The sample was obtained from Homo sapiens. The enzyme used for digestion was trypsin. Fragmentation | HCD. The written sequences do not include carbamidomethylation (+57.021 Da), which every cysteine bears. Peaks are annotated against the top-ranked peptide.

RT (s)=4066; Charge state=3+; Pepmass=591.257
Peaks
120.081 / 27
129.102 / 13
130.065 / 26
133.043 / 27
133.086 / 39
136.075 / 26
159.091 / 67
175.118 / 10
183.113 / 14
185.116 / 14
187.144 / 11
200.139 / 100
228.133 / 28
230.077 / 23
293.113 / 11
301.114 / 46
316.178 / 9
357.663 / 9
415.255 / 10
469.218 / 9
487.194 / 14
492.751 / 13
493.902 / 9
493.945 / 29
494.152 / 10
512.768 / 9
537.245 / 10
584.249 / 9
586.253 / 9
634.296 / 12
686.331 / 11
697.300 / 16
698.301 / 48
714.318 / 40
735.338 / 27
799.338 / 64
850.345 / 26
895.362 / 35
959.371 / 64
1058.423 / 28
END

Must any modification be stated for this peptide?
Yep: oxidation on M12.

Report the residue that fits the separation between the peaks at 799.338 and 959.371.
Observed difference: 160.033. Matching residue: cysteine (C) with carbamidomethylation. Residue mass: 160.031.

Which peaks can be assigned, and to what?
y1+ +R 175.118 | y3+ +M[+15.9949]F 469.218 | y4+ +D 584.249 | y6+ +TN 799.338 | y7+ +C 959.371 | y8+ +V 1058.423 | b2+ +NI 228.133 | b6+ 714.318 | y5-CH4SO+ 634.296 | y6-CH4SO+ 735.338 | b6-NH3+ 697.300 | a2+ 200.139 | ND internal 230.077 | NDA internal 301.114 | NDAW internal 487.194 | imm F 120.081 | imm C(cam) 133.043 | imm W 159.091

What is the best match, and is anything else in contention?
1) NINDAWVCTNDM[+15.9949]FR (0.99)